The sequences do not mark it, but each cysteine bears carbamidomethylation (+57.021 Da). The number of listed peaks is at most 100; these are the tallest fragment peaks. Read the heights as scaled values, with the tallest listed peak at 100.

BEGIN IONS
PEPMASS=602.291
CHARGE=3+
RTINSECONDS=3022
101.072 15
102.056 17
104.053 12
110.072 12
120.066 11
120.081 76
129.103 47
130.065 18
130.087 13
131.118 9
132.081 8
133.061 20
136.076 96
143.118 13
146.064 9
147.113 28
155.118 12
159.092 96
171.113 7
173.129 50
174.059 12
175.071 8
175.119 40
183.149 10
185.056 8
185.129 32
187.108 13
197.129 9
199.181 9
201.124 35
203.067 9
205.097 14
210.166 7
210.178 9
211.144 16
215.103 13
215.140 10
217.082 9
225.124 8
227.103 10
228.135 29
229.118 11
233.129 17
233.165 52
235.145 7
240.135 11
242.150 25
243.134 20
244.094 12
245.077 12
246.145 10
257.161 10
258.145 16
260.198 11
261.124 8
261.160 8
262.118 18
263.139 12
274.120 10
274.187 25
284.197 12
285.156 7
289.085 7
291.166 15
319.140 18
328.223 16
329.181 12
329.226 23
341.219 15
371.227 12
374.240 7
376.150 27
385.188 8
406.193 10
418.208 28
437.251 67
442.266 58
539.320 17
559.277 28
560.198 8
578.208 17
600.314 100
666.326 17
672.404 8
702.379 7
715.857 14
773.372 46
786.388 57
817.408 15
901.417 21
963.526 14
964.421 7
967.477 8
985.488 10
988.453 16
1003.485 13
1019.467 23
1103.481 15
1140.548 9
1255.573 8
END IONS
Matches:
1. KELAPYDSDWYYVR	near certain
Molecular formula: C85H117N19O25
Monoisotopic mass: 1803.8468 Da
Share of listed intensity explained: 39%
Bonds covered: 12 of 13
Termini: one end was not made by the enzyme
Order taken from the database: K1-E2
Peak annotations:
175.119: y1
274.187: y2
437.251: y3
600.314: y4
786.388: y5
901.417: y6
988.453: y7
1103.481: y8
258.145: b2
371.227: b3
442.266: b4
539.320: b5
702.379: b6
817.408: b7
1019.467: b9
257.161: y2-NH3
385.188: y5-NH3++
240.135: b2-H2O
261.160: b5-H2O++
376.150: PYD internal
578.208: PYDSD internal
102.056: imm. E
136.076: imm. Y
159.092: imm. W

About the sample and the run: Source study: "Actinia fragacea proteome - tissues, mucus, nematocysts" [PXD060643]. Derived from Actinia fragacea. Sample conditions: extract: SDT buffer protein extract, trypsin digest. The sample was digested using trypsin. Fragmentation by HCD; spectra measured on Q Exactive HF.